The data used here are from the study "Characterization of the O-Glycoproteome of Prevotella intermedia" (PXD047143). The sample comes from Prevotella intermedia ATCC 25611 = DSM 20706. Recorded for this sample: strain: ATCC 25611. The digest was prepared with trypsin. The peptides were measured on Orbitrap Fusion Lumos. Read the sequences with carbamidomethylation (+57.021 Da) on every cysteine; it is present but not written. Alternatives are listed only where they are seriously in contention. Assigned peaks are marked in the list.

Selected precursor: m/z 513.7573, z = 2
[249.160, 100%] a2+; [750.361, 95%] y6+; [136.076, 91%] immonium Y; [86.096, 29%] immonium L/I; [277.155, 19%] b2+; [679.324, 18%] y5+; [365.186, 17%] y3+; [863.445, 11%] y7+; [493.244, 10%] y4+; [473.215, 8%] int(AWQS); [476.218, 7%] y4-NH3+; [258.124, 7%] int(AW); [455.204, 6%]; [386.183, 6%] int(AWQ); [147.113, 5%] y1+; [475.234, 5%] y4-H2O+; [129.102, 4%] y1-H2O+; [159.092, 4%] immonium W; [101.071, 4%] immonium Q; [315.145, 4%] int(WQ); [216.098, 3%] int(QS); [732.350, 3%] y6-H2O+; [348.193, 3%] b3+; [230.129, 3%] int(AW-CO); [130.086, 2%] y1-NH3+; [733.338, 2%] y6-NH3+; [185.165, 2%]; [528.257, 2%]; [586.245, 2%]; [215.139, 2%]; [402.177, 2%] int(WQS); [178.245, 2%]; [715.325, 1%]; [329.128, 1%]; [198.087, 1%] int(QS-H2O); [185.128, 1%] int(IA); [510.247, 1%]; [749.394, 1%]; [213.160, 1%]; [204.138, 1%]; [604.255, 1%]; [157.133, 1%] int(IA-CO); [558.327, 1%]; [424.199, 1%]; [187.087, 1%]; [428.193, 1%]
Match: YIAWQSMK
Confidence in the match: firm
Modifications: none
Chemical formula: C48H71N11O12S
Calculated mass: 1025.5004 Da
Error: -0.4 ppm
Share of listed intensity explained: 94%
Bonds covered: 6 of 7
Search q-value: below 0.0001
Observed mass: 1025.500 Da
Residues the ladder does not order: S6-M7